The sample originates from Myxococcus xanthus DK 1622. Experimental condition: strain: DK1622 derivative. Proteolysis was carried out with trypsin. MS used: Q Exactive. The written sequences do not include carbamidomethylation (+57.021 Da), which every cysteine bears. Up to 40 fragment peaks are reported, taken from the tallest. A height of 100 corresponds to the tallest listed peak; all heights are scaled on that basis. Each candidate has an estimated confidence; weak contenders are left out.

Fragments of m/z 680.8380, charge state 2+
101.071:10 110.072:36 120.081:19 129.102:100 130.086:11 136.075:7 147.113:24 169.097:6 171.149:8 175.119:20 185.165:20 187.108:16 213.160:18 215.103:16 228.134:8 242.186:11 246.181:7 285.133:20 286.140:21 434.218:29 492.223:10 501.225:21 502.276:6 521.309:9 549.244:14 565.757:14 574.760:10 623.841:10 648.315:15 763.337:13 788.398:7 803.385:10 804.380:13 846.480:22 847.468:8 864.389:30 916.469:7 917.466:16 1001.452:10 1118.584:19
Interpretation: LVFHTDVN[+0.9840]GAMR - 99%
Modified residues: deamidation on N8
Elemental formula: C59H93N17O18S
Calculated mass: 1359.6605 Da
Precursor error: +0.7 ppm
Bond coverage: 8 of 11
Assignments: 110.072 Imm-H; 120.081 Imm-F; 175.119 y1; 185.165 a2; 187.108 internal DV-28; 213.160 b2; 215.103 internal DV; 285.133 internal FH; 434.218 y4; 492.223 y9-18^2; 501.225 y9^2; 549.244 y5; 565.757 y10-18^2; 574.760 y10^2; 648.315 y6; 763.337 y7; 864.389 y8; 1001.452 y9